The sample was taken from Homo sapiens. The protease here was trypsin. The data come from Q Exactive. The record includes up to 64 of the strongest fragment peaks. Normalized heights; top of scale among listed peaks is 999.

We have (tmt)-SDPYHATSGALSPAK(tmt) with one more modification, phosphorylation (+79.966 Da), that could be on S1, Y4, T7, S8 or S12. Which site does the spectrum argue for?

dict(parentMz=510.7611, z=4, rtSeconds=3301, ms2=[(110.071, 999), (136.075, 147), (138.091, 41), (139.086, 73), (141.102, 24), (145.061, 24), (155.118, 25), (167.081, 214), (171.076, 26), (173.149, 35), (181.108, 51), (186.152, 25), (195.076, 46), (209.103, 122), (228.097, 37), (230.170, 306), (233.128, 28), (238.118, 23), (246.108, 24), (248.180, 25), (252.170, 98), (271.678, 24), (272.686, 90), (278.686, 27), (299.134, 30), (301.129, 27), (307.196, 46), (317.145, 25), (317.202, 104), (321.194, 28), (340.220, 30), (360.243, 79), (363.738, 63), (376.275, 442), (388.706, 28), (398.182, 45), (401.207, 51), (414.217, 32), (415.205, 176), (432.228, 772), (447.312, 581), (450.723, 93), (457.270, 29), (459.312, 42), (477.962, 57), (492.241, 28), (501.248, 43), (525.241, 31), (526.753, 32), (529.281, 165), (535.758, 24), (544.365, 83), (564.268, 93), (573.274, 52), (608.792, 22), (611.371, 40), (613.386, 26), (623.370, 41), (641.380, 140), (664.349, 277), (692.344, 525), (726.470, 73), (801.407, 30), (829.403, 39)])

So it is S12: (tmt)-SDPYHATSGALS(ph)PAK(tmt). The fragment evidence, b9++ at 573.274 and b10++ at 608.792, agrees with S12 but not with S8. A modification at S12 accounts for b7++ at 501.248, b9++ at 573.274 and b10++ at 608.792, whereas one at T7 does not. Evidence: b5++ at 415.205, b6++ at 450.723 and b4 at 692.344. Fits S12. Does not fit Y4.

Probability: 99%
Fragment annotation: 110.07: imm. H, 432.23: b2, 447.31: y2, 692.34: b4, 376.28: y1, 230.17: whole tag, 664.35: a4, 415.21: b5++, 529.28: b3, 136.08: imm. Y, 209.10: internal HA, 317.20: b1, 450.72: b6++, 564.27: b9-H2O++, 272.69: y3++, 544.37: y3, 726.47: y5-H3PO4, 363.74: y5-H3PO4++, 573.27: b9++, 181.11: internal HA-CO, 307.20: y4-H3PO4++, 398.18: internal PYH, 501.25: b7++, 829.40: b5, 228.10: internal TSG-H2O, 414.22: b2-H2O, 801.41: a5, 492.24: b7-H2O++, 301.13: internal YH, 613.39: y4-H3PO4, 317.15: internal ATSG, 145.06: internal SG, 246.11: internal TSG, 535.76: b8-H2O++, 608.79: b10++